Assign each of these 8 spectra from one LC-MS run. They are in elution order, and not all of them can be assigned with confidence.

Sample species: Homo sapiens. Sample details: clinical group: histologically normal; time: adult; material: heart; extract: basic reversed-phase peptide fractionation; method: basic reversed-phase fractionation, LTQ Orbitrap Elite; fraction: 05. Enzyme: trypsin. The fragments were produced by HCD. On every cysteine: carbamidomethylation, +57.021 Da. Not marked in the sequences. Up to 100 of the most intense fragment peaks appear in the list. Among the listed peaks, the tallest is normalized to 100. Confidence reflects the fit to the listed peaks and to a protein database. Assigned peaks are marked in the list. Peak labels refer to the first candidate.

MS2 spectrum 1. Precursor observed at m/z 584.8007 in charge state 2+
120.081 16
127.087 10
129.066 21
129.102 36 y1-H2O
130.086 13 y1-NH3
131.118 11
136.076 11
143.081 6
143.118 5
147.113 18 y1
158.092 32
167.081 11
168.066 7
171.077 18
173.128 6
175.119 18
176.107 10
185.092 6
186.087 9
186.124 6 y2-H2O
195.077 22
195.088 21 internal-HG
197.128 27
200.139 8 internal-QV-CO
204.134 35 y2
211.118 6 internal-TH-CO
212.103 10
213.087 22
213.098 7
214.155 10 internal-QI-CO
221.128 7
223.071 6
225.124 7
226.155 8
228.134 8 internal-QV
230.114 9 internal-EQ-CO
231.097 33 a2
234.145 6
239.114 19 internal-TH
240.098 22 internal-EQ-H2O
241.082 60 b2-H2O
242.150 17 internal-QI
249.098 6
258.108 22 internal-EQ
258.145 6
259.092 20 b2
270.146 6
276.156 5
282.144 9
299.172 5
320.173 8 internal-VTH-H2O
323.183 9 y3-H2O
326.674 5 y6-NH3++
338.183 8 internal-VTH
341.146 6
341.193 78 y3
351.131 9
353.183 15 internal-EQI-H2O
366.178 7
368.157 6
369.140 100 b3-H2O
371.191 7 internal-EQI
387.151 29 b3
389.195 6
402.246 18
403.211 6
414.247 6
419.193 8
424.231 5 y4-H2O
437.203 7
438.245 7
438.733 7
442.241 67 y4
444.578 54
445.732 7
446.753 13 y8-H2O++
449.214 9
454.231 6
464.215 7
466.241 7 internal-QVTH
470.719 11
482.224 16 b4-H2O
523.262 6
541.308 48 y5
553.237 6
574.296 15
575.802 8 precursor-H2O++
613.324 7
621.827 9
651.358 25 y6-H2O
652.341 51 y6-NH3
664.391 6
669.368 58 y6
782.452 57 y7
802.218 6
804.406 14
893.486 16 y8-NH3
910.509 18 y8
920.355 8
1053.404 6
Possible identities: {"Q(+0.98)EQIQVTHGK": "almost certain"}
Error: -1.3 ppm

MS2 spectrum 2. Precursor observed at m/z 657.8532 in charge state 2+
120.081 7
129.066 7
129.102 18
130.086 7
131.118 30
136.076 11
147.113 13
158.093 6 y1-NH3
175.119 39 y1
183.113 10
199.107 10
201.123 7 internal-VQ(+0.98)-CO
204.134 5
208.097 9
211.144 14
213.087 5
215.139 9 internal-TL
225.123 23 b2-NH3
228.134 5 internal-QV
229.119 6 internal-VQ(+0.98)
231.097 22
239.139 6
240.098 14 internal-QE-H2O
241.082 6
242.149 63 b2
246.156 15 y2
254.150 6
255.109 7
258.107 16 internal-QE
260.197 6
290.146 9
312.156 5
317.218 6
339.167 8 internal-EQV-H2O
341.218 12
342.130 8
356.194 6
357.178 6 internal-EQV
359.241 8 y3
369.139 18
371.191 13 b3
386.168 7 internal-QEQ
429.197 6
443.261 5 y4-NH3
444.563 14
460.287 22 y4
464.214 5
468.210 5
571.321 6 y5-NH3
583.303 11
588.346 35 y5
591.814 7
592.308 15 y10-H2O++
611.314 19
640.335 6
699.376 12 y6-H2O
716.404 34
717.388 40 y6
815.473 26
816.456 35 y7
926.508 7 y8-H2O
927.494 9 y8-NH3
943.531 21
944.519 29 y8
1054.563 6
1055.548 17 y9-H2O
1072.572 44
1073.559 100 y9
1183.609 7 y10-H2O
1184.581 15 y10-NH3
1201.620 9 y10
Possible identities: {"IQEQVQ(+0.98)QTLAR": "more likely than not", "IQEQ(+0.98)VQQTLAR": "less likely"}
The site of the modification is ambiguous.

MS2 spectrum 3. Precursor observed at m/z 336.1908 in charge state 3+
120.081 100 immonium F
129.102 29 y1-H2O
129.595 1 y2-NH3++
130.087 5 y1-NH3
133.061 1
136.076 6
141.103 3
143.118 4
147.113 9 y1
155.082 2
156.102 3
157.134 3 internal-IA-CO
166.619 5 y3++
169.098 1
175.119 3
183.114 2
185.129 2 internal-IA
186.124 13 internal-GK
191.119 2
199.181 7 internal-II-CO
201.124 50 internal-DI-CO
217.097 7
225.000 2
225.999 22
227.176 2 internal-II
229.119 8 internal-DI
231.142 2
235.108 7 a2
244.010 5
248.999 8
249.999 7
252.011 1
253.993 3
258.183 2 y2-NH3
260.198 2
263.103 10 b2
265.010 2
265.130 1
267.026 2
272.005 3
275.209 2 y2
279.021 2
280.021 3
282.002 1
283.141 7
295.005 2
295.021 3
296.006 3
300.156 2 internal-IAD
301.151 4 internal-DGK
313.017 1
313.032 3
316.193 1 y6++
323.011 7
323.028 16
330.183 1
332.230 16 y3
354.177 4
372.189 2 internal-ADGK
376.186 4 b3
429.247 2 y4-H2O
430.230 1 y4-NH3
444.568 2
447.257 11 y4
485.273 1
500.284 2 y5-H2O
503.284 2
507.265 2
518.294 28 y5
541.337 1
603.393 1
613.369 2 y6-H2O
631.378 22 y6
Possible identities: {"FDIIADGKK": "almost certain"}
Error: +1.1 ppm

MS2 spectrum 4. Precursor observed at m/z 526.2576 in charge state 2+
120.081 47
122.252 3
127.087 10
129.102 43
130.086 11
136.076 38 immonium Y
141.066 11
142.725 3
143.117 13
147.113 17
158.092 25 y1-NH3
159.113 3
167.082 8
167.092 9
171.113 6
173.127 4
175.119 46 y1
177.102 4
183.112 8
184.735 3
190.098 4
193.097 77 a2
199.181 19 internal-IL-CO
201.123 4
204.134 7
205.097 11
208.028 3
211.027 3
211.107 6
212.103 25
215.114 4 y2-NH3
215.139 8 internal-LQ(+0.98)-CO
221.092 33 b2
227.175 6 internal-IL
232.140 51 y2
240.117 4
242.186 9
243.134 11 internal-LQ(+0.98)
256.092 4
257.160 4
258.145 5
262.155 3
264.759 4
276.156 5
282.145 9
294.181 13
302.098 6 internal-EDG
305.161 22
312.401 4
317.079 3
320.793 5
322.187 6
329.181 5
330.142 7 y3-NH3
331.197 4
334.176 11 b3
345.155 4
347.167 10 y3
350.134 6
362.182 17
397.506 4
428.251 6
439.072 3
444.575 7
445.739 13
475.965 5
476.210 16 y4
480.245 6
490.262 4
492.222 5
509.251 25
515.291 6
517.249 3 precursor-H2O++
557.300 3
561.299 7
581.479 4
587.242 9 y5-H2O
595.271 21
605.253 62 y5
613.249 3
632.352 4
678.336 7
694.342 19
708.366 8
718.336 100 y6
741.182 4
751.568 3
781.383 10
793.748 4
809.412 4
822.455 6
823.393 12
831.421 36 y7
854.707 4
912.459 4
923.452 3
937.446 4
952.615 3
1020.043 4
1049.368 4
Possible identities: {"GYILQ(+0.98)EDGR": "about even", "GYLLEEDGR": "about even"}
The fragments do not clearly separate these candidates.

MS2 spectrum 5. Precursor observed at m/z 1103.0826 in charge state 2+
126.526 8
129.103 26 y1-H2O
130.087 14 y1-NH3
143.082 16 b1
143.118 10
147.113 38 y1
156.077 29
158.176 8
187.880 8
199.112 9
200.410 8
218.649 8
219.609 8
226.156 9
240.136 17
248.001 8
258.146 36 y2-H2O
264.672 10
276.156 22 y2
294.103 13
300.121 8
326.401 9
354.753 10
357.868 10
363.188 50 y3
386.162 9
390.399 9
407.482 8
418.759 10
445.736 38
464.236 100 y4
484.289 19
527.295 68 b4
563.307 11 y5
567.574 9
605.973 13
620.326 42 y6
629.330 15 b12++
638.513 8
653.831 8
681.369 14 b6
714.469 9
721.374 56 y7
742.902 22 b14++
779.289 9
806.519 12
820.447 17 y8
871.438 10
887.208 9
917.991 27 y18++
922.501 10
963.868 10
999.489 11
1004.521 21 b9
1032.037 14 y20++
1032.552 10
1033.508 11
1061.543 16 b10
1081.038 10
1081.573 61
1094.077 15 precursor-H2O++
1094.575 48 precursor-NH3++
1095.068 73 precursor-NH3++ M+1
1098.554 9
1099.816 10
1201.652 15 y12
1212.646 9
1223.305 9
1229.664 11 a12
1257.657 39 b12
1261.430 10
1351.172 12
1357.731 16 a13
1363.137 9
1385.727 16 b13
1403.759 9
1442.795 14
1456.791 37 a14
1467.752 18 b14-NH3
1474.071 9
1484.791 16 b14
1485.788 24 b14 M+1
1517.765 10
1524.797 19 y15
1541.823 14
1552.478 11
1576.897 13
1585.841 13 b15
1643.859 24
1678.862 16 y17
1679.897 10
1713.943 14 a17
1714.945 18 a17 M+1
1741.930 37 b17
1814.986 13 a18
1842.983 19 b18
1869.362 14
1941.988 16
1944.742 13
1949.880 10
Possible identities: {"(+43.01)-VLDRPGPPEGPVQVTGVTSEK": "almost certain"}
Error: +3.1 ppm

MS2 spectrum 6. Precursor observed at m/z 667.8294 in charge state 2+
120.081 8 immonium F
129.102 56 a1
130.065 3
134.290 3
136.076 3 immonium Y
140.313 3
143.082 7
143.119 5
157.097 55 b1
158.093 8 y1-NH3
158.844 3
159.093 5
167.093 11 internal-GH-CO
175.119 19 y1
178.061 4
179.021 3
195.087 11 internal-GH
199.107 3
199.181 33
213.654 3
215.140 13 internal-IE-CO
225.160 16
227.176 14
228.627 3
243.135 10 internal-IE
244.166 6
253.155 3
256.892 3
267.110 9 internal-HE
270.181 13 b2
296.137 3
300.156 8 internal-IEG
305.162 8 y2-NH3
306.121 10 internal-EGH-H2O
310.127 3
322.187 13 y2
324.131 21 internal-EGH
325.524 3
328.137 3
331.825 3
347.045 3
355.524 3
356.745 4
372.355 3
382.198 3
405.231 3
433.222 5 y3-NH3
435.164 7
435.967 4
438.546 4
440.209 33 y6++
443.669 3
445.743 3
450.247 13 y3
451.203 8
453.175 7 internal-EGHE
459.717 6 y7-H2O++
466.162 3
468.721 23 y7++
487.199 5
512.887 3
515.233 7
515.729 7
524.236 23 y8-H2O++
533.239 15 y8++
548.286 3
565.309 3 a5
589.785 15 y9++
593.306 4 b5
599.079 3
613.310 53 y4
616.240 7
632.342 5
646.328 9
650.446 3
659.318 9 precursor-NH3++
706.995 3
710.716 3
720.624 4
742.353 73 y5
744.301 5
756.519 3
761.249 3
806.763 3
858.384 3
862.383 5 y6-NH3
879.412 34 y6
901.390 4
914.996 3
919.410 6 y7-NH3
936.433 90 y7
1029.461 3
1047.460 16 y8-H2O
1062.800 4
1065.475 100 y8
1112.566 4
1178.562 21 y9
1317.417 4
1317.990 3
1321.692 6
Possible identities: {"(+43.01)-LIEGHEYQFR": "almost certain"}
Error: +2.1 ppm

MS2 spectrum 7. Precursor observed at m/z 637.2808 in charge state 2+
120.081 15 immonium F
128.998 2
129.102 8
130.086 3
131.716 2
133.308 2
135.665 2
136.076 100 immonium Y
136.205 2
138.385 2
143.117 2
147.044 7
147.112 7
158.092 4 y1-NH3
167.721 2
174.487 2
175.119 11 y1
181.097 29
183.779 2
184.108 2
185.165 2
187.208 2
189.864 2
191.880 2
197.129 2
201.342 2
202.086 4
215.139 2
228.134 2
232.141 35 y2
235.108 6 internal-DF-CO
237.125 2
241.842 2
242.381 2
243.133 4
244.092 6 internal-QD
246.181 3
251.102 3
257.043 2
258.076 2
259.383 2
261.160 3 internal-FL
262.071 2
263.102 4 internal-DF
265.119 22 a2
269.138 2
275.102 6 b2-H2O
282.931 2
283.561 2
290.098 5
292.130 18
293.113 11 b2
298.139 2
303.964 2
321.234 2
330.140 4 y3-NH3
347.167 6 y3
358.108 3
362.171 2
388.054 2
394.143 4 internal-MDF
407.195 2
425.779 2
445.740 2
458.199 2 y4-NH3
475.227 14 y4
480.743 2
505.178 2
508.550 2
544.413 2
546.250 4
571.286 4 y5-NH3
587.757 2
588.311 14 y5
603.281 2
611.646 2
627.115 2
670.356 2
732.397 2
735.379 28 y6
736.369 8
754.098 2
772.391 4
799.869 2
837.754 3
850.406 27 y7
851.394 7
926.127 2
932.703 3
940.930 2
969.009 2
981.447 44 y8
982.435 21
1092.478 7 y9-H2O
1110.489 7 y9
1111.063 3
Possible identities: {"YQ(+0.98)MDFLQDGR": "almost certain"}
Error: +2.0 ppm

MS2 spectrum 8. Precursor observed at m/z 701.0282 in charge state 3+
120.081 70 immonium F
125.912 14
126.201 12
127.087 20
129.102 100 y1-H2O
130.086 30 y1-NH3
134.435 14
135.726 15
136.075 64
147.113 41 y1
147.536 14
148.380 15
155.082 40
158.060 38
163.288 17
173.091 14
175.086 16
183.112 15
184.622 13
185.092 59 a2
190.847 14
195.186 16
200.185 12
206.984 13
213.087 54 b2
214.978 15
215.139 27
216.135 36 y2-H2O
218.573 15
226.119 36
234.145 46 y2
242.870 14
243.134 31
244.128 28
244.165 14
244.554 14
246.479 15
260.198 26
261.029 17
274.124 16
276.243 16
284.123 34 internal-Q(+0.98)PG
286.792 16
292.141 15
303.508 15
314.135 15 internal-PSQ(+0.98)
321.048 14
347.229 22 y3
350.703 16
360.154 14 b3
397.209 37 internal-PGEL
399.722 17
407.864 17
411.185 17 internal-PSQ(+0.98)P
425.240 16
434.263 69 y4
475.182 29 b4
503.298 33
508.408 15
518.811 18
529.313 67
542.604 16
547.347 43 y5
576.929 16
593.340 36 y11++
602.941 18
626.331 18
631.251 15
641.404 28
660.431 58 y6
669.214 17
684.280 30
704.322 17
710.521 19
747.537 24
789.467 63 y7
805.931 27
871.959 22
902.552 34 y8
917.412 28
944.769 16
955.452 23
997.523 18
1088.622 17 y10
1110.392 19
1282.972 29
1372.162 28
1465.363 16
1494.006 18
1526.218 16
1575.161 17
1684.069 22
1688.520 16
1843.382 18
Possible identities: {"DPFDKPSQ(+0.98)PGELEILSISK": "highly likely", "DPFDKPSQPGELEILSISK picked at isotope +1": "less likely"}
Either deamidation, or the instrument picked a heavier isotope.
Error: +0.0 ppm